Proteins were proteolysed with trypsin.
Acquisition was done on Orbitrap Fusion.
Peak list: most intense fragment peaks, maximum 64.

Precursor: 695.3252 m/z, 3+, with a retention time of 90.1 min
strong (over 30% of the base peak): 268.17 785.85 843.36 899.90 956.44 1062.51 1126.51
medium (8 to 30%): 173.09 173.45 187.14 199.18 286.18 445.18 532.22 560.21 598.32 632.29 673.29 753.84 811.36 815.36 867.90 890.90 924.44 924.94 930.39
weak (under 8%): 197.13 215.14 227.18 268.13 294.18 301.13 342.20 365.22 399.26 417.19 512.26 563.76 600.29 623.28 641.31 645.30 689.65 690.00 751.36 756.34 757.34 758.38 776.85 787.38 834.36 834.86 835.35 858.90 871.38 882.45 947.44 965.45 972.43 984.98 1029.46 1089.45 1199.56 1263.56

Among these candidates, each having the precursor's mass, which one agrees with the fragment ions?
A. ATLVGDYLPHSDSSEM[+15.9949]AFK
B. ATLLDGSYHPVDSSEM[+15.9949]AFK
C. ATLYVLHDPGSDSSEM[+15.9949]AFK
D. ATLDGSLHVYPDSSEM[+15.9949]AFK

The answer is B.

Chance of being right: 99%
Peak assignments: 173.09 (b2+), 187.14 (internal TL-CO), 197.13 (internal PV), 199.18 (internal LL-CO), 215.14 (internal TL), 227.18 (internal LL), 268.17 (b3-H2O+), 286.18 (b3+), 294.18 (y2+), 301.13 (internal YH), 342.20 (internal LLD), 365.22 (y3+), 399.26 (b4+), 445.18 (internal GSYH), 512.26 (y4+), 563.76 (y10++), 600.29 (y11-CH4SO++), 623.28 (y5-H2O+), 632.29 (y11++), 689.65 (precursor-NH3+++), 751.36 (y7-CH4SO+), 757.34 (y13++), 776.85 (y14-H2O++), 785.85 (y14++), 811.36 (y15-CH4SO++), 815.36 (y7+), 834.36 (y15-H2O++), 834.86 (y15-H2O++ iso1), 843.36 (y15++), 867.90 (y16-CH4SO++), 890.90 (y16-H2O++), 899.90 (y16++), 924.44 (y17-CH4SO++), 924.94 (y17-CH4SO++ iso1), 930.39 (y8+), 947.44 (y17-H2O++), 956.44 (y17++), 1029.46 (y9+), 1062.51 (y10-CH4SO+), 1126.51 (y10+), 1199.56 (y11-CH4SO+), 1263.56 (y11+)